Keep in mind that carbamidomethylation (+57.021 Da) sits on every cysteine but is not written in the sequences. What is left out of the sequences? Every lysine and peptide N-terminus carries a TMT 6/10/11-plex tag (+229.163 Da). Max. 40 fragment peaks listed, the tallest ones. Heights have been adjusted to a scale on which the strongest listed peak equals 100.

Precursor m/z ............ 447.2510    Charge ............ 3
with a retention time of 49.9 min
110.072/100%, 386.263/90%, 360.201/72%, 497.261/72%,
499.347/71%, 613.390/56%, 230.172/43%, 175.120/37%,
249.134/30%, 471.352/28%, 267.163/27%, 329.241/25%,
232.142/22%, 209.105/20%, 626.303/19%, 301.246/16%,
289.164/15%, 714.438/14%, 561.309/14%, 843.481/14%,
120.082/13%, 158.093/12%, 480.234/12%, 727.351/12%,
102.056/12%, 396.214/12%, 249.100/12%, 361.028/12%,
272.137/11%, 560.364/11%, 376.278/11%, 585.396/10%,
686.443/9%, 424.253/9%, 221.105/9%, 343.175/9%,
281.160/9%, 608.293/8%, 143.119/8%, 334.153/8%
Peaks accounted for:
y1: 175.120
y2: 289.164
y3: 360.201
y4: 497.261
y4^2: 249.134
y5: 626.303
y6: 727.351
b1: 329.241
b2: 386.263
b3: 499.347
b4: 613.390
b5: 714.438
b6: 843.481
y1-17: 158.093
y2-17: 272.137
y3-17: 343.175
y4-17: 480.234
y5-18: 608.293
a1: 301.246
a3: 471.352
a4: 585.396
a5: 686.443
HA internal: 209.105
imm. E: 102.056
imm. H: 110.072
cleaved tag: 230.172
Peptide candidates:
1. VGLNTEHANR | 0.99
PTMs: only the fixed ones
Molecular formula: C53[13C]4H95N18[15N]O18
Theoretical neutral mass: 1338.7207 Da
Matched intensity: 82%
Cleavages seen: 9 of 9
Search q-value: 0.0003
Protein's organism: Desulfitobacterium hafniense
Observed mass: 1338.731 Da
Peptide ends: one end was not made by the enzyme
Order not shown by the fragments: none

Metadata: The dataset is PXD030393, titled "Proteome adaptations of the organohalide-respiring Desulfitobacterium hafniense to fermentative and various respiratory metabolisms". The sample is from Desulfitobacterium hafniense DCB-2. Conditions of this sample: strain: DCB-2; material: cells; extract: OFF-Gel peptide fraction; fraction: 10. Digestion enzyme: trypsin. MS2 spectra: HCD, acquired on Orbitrap Fusion Lumos.